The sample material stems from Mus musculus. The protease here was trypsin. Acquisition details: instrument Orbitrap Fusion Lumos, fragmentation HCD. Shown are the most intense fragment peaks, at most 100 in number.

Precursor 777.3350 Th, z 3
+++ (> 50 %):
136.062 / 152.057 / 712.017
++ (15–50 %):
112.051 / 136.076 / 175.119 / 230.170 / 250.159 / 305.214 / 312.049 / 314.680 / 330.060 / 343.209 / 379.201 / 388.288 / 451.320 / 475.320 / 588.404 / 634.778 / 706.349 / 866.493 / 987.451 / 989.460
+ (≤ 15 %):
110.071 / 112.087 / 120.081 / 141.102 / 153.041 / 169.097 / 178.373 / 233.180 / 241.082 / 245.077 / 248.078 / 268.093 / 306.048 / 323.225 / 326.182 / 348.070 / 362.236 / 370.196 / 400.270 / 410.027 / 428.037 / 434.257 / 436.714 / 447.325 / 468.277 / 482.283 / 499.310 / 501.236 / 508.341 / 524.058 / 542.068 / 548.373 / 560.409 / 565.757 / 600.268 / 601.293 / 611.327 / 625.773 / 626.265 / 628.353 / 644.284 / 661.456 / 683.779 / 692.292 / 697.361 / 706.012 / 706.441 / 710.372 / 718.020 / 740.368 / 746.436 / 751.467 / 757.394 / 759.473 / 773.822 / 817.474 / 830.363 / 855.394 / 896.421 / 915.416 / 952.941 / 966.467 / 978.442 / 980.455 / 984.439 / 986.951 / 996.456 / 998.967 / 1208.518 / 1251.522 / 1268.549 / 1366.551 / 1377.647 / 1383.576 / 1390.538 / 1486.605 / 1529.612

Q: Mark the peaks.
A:
y1 +R	175.119
y3 +PA	343.209
y4 +R	499.310
y4²⁺	250.159
y5 +E	628.353
y5²⁺	314.680
y6 +E	757.394
y6²⁺	379.201
y7²⁺ +D	436.714
y8²⁺ +E	501.236
y9²⁺ +E	565.757
b1 +[TMTpro]-G	362.236
b2 +L	475.320
b3 +L	588.404
b4 +Y	751.467
b5 +D	866.493
y3-NH3	326.182
y4-NH3	482.283
y5-NH3	611.327
y6-NH3	740.368
y6-H2O²⁺	370.196
y7-NH3	855.394
y8-NH3	984.439
y10-H3PO4²⁺	600.268
a2	447.325
a3	560.409
imm R-NH3	112.087
imm Y	136.076
tag ion	305.214

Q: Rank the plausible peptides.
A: [TMTpro]-GLLYDS[Phospho]S[Phospho]EEDEERPAR
Probability: 99%
Other possibilities: nothing close